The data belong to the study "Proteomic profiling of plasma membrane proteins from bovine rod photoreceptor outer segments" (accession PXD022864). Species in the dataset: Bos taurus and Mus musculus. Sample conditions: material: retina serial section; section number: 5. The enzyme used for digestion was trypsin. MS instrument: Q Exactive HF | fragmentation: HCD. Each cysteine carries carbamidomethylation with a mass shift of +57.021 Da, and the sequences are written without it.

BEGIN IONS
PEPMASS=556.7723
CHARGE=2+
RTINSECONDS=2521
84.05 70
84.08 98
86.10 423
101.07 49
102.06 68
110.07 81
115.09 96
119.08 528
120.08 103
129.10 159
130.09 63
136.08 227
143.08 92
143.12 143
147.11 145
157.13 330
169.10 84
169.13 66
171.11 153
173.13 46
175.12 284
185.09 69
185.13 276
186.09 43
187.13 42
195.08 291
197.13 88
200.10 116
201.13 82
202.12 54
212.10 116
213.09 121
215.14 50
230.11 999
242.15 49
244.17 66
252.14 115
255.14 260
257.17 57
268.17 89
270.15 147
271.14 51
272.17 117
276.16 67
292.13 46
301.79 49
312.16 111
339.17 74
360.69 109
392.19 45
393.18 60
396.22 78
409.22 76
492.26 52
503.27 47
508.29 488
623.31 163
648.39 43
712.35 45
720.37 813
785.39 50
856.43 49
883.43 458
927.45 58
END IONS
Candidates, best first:
1. TQYPDVYAR - very strong, 99%
Modified residues: none | Chemical formula: C50H73N13O16 | Precursor mass error: +0.2 ppm | Cleavages seen: 6 of 8 | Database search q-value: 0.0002 | Residues whose order the peaks leave open: T1-Q2, Y7-A8
Peak annotations: 175.12 y1; 409.22 y3; 508.29 y4; 623.31 y5; 312.16 y5²⁺; 720.37 y6; 360.69 y6²⁺; 883.43 y7; 230.11 b2; 393.18 b3; 392.19 y3-NH3; 212.10 b2-H2O; 213.09 b2-NH3; 202.12 a2; 292.13 int(QY); 84.05 imm(Q-NH3); 101.07 imm(Q); 136.08 imm(Y)